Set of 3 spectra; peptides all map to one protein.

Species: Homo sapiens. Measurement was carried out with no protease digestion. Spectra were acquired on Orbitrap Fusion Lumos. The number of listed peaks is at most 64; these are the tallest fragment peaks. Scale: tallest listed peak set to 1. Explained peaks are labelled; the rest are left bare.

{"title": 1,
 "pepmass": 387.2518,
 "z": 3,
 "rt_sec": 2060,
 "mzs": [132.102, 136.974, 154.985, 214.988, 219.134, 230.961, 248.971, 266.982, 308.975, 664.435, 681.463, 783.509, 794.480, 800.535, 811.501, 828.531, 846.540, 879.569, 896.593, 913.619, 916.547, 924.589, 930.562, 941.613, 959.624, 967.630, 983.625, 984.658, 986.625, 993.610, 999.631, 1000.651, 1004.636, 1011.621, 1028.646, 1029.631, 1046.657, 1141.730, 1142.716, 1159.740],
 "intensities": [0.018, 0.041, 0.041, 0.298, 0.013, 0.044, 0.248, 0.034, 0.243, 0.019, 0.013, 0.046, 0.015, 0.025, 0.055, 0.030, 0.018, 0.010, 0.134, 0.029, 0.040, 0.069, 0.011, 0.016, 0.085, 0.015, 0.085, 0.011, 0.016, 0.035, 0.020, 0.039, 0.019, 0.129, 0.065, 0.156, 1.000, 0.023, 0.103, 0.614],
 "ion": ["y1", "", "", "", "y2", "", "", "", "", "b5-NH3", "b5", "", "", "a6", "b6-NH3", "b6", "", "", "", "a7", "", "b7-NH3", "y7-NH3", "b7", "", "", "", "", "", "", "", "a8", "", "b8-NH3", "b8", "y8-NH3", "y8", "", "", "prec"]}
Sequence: LVRRRFISL
Chance of being right: 99%
Alternative assignments: none found

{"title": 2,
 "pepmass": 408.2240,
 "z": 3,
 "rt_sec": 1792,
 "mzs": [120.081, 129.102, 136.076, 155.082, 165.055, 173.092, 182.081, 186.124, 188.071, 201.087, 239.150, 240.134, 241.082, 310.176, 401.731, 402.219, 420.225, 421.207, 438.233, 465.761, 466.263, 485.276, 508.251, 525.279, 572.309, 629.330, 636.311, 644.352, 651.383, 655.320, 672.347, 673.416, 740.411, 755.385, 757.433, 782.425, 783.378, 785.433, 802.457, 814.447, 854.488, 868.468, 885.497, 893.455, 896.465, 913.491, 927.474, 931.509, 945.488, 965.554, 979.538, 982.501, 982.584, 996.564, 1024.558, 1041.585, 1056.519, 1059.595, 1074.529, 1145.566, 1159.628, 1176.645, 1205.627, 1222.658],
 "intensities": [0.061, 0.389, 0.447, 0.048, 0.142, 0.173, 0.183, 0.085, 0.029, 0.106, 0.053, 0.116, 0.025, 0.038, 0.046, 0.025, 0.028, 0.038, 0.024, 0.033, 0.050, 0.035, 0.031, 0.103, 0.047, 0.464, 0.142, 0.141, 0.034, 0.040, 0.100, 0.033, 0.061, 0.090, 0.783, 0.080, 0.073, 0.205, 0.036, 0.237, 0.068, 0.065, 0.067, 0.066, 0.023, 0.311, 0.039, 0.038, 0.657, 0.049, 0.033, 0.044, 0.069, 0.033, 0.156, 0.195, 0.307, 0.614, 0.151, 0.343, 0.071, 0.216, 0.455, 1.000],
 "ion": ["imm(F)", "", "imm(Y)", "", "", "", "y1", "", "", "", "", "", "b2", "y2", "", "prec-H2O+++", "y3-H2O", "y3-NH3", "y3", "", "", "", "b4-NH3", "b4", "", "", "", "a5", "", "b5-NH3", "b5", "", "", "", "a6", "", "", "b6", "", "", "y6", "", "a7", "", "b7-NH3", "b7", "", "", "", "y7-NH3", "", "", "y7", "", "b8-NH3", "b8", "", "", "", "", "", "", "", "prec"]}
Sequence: [Gln->pyro-Glu]-QEKRFIQKY
Chance of being right: 99%
Alternative assignments: none found

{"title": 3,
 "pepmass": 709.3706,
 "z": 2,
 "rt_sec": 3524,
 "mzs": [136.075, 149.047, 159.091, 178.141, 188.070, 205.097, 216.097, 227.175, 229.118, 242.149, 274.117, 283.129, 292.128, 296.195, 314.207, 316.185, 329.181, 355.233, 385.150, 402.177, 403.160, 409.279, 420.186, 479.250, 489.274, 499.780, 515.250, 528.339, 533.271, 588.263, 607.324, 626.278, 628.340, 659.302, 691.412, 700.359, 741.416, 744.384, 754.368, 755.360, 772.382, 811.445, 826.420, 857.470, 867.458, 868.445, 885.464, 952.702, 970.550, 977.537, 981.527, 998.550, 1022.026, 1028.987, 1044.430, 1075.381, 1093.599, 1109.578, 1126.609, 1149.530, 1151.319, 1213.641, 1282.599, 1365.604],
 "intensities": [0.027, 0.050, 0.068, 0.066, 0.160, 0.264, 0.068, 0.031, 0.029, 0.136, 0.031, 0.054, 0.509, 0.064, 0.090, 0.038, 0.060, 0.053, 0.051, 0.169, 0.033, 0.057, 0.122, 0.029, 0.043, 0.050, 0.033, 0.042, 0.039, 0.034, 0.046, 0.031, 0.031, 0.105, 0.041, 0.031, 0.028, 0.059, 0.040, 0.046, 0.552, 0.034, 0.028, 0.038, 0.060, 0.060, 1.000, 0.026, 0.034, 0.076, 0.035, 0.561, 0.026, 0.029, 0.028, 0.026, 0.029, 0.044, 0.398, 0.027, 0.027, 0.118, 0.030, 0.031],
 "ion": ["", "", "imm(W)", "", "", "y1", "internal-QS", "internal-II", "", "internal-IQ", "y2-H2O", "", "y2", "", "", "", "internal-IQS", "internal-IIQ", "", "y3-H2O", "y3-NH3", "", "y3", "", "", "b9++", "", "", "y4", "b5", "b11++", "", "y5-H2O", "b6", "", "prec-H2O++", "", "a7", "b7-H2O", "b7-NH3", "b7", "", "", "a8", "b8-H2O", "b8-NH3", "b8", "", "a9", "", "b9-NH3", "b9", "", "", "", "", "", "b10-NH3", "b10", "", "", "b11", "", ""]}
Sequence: KEENSAIIIQSW
Chance of being right: 99%
Alternative assignments: none found

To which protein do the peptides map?
Abnormal spindle-like microcephaly-associated protein (ASPM, Q8IZT6).